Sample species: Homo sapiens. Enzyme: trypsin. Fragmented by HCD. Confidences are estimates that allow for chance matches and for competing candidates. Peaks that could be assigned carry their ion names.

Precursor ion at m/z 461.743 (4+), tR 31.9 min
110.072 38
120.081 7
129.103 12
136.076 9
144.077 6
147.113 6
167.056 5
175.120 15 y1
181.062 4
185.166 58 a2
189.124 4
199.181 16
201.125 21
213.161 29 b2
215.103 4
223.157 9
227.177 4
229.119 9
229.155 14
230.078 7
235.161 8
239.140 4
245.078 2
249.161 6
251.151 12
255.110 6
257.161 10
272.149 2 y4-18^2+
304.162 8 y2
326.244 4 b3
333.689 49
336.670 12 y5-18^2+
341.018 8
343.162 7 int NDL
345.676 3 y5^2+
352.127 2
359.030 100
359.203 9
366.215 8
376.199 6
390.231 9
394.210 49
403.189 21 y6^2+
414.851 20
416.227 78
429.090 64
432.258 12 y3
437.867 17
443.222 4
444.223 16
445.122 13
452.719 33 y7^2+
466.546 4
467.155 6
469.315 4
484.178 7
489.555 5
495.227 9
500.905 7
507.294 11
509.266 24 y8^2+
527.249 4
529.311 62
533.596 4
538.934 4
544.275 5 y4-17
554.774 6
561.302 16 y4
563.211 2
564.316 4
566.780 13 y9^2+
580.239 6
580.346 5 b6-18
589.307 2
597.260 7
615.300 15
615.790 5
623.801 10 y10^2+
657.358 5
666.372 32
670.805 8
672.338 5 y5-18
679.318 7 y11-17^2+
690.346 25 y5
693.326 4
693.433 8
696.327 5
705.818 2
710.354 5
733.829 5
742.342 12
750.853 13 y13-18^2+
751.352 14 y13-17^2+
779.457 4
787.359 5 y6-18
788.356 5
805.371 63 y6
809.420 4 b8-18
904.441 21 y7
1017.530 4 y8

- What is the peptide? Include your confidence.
  VLIGSQNDLVDEEKER (confidence 99%)

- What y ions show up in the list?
  y1, y2, y3, y4, y5, y6, y7, y8, y9 and y10.

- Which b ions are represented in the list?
  b2 and b3.